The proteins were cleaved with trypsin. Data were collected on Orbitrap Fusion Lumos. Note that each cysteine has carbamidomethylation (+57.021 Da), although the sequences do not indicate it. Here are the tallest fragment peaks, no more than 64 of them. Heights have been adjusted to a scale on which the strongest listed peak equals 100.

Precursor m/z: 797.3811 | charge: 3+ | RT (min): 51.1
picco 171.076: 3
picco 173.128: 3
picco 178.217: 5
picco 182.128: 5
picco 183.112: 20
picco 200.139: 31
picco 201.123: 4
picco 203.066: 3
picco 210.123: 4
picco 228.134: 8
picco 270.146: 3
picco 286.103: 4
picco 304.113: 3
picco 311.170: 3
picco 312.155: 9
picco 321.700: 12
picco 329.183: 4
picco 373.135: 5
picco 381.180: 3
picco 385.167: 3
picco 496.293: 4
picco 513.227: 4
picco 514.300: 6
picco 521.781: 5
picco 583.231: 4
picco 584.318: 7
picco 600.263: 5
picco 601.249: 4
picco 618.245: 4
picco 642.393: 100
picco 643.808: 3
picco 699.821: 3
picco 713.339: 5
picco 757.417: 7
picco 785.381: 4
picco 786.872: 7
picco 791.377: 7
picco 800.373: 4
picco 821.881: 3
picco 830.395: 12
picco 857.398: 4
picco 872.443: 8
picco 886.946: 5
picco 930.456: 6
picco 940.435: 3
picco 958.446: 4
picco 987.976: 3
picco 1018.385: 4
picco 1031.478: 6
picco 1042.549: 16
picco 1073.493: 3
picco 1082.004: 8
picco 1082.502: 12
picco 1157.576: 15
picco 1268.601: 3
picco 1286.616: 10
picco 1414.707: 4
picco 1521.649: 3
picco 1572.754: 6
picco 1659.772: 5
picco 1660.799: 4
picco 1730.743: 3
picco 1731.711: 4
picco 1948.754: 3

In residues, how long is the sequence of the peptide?
22 residues.

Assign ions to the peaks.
{"y5": 642.39, "y5++": 321.70, "y6": 757.42, "y7": 872.44, "y9": 1042.55, "y9++": 521.78, "y10": 1157.58, "y11": 1286.62, "y11++": 643.81, "y12": 1414.71, "y14": 1572.75, "y14++": 786.87, "y15": 1659.77, "y15++": 830.40, "y16++": 886.95, "y17++": 930.46, "y18++": 987.98, "y19++": 1031.48, "y20++": 1082.00, "b2": 228.13, "b3": 329.18, "y11-H2O": 1268.60, "y15-NH3++": 821.88, "y20-NH3++": 1073.49, "b2-H2O": 210.12, "b3-H2O": 311.17, "b3-NH3": 312.16, "b5-H2O": 513.23, "b6-H2O": 600.26, "b6-NH3": 601.25, "b7-H2O": 713.34, "b8-H2O": 800.37, "b9-H2O": 857.40, "b10-H2O": 958.45, "b17-H2O": 1730.74, "b17-NH3": 1731.71, "a2": 200.14, "p-H2O+++": 791.38, "internal-VT-CO": 173.13, "internal-VT-H2O": 183.11, "internal-VT": 201.12, "internal-SN(+0.98)": 203.07, "internal-TSN(+0.98)-H2O": 286.10, "internal-TSN(+0.98)": 304.11, "internal-QED": 373.14, "y20++ 13C": 1082.50}

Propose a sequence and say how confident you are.
1) QVTSN(+0.98)SLSGTQEDGLDDPRLEK (0.98)

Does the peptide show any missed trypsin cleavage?
1 found, after R19.

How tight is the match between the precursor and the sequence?
Theoretical m/z = 797.3821, thus error = -1.3 ppm.

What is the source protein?
Alpha-2-macroglobulin receptor-associated protein (LRPAP1, P30533), residues 132 to 153.

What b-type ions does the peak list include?
b2 and b3.